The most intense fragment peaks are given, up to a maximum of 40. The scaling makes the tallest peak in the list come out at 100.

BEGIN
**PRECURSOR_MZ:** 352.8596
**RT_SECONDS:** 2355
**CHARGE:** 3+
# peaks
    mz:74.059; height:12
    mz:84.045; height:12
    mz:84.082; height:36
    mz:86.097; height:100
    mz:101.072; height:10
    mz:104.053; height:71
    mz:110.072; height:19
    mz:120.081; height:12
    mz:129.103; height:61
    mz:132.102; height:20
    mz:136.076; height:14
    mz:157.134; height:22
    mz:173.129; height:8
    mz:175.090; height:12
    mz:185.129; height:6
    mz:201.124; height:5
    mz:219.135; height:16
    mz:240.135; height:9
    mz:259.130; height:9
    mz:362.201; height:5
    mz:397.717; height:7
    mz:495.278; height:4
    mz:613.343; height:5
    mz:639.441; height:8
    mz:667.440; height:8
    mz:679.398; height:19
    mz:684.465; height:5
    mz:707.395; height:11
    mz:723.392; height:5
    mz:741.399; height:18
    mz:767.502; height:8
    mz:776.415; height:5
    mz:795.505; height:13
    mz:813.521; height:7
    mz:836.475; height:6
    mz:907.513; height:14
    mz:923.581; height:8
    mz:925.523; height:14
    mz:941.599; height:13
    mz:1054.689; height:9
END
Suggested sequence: MALQRTHSL [0.99]
Modified residues: none
Theoretical neutral mass: 1055.5546 Da
Mass error: +2.2 ppm
Backbone bonds with an ion: 5 of 8
From protein: Ribonuclease 4 (RNASE4, P34096)
Protein positions: 1-9
Taxon: Homo sapiens
Assigned peaks: y(1) at 132.10; y(2) at 219.14; y(5) at 613.34; y(6) at 741.40; y(8) at 925.52; y(2)-H2O at 201.12; y(6)-H2O at 723.39; y(6)-H2O(2+) at 362.20; y(7)-H2O at 836.48; y(8)-H2O at 907.51; a(2) at 175.09; int(AL-CO) at 157.13; int(AL) at 185.13; immonium T at 74.06; immonium Q-NH3 at 84.05; immonium L/I at 86.10; immonium Q at 101.07; immonium M at 104.05; immonium H at 110.07

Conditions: Origin (species): Homo sapiens. Conditions of this sample: extract: MHC class I immunoprecipitated peptides. No protease digestion was performed before the peptides were measured. Spectra were acquired on orbitrap.